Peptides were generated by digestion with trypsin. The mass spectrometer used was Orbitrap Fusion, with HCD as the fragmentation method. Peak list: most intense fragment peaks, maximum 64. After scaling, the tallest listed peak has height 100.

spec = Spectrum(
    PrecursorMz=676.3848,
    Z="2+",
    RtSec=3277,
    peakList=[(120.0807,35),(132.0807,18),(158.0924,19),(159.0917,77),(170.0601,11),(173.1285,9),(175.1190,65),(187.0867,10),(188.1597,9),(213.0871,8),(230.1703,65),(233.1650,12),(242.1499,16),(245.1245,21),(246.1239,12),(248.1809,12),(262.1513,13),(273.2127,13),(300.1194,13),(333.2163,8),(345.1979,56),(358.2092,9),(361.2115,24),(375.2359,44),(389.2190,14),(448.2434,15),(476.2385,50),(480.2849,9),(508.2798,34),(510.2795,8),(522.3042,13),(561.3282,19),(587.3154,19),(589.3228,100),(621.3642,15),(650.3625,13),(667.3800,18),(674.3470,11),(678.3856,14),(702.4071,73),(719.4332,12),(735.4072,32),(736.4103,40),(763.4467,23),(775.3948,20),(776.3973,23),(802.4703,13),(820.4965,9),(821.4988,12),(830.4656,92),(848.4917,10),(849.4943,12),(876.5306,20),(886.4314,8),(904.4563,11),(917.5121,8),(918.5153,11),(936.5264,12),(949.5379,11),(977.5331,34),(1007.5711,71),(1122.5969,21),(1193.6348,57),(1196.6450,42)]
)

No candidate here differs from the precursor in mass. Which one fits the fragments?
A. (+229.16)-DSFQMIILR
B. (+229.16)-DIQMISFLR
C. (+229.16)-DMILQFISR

C fits best.

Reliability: 0.99
Peaks accounted for:
589.3228	b3+
830.4656	b5+
702.4071	b4+
1007.5711	y8+
175.1190	y1+
230.1703	tag ion
345.1979	b1+
476.2385	b2+
375.2359	y3+
120.0807	Imm-F
977.5331	b6+
763.4467	y6+
245.1245	y2-NH3+
876.5306	y7+
158.0924	y1-NH3+
561.3282	a3+
667.3800	precursor-H2O++
242.1499	internal-LQ
448.2434	a2+
389.2190	internal-LQF
802.4703	a5+
650.3625	y5+
522.3042	y4+
262.1513	y2+
949.5379	a6+
358.2092	y3-NH3+